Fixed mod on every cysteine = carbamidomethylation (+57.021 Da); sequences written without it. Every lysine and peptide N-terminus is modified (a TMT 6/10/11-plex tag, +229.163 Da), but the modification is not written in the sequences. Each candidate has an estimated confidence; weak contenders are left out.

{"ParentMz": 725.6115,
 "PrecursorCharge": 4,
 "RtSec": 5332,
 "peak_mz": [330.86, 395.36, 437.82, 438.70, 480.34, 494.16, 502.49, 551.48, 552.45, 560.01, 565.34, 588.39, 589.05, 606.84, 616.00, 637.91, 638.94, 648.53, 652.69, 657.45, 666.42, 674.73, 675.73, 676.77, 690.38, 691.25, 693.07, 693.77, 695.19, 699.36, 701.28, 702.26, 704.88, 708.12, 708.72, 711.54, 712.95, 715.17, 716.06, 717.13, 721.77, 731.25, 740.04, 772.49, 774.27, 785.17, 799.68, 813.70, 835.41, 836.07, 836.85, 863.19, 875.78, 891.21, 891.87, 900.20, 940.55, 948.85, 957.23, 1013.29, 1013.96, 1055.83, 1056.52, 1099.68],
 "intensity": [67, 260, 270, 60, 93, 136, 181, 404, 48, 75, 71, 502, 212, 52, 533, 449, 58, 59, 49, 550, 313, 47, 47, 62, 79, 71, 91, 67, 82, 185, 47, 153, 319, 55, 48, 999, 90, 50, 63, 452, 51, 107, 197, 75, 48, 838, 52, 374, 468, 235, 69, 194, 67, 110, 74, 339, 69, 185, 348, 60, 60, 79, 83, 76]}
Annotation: 330.86 [y4 2+], 395.36 [y5 2+ +E], 502.49 [y7 2+ +VD], 588.39 [y9 2+ +GD], 637.91 [y10 2+ +V], 711.54 [y11 2+ +F], 785.17 [y12 2+ +F], 835.41 [y13 2+ +T], 900.20 [y14 2+ +E], 957.23 [y15 2+ +N], 1099.68 [y18 2+ +GDL], 565.34 [b3 +N(deam)GY], 702.26 [b4 +H], 437.82 [b6 2+ +GD], 494.16 [b7 2+ +L], 551.48 [b8 2+ +N], 616.00 [b9 2+ +E], 666.42 [b10 2+ +T], 740.04 [b11 2+ +F], 813.70 [b12 2+ +F], 863.19 [b13 2+ +V], 948.85 [b15 2+ +GD], 772.49 [y5-NH3], 891.21 [y14-H2O 2+ or b14 2+]
Peptide: N(deam)GYHGDLNETFFVGDVDEGARK
Assignment confidence: 95%
Close rivals: -
Modifications: deamidation on N1; Molecular formula: C122[13C]8H193N31[15N]2O42; Mass error: -0.7 ppm; Share of listed intensity explained: 64%; Bond coverage: 13 of 21; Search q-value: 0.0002; Observed mass: 2898.417 Da

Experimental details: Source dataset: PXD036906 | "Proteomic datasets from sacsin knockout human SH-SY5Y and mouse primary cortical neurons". Sample species: Mus musculus. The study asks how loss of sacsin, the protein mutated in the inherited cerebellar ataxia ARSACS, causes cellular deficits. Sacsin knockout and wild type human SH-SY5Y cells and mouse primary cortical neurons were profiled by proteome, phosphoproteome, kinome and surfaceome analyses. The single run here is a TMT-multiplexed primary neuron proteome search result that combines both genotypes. Digest: trypsin. The method of fragmentation was CID. Low-resolution MS/MS; allow 0.5 m/z on fragment masses.